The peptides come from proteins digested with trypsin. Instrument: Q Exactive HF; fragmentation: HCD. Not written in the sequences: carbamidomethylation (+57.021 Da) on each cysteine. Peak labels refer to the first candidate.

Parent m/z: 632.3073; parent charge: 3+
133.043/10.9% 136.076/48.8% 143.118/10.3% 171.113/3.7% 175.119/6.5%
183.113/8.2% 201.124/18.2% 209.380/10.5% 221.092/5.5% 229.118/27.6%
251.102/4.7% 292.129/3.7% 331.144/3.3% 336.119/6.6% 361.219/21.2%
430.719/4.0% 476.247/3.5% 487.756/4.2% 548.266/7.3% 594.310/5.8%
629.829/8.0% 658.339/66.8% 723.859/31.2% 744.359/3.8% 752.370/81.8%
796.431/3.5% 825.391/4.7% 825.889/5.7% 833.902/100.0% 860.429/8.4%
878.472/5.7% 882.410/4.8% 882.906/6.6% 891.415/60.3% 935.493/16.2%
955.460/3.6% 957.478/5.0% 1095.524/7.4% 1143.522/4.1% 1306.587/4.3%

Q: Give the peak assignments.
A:
  136.08 immonium Y
  175.12 y1
  201.12 a2
  221.09 internal YG
  229.12 b2
  336.12 internal DYG
  361.22 y3
  476.25 y4
  487.76 y8++
  594.31 y10++
  629.83 y11++
  658.34 y12++
  723.86 y13++
  744.36 y6-NH3
  752.37 y14++
  825.39 y15-NH3++
  825.89 y15-NH3++ iso1
  833.90 y15++
  882.41 y16-H2O++
  882.91 y16-NH3++
  891.42 y16++
  957.48 y8-NH3

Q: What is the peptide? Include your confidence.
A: IDYGMGANVVNREDVSR
Confidence: 0.99

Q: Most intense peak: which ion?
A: m/z 833.902: y15++, the last 15 residues (YGMGANVVNREDVSR), charge 2+.

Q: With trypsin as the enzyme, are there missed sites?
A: 1; cleavage was missed after R12.

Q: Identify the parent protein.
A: Cation or drug efflux system protein (slr0794, Q55935), residues 800 to 816.

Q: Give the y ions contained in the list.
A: y1, y3, y4, y8, y10, y11, y12, y13, y14, y15 and y16.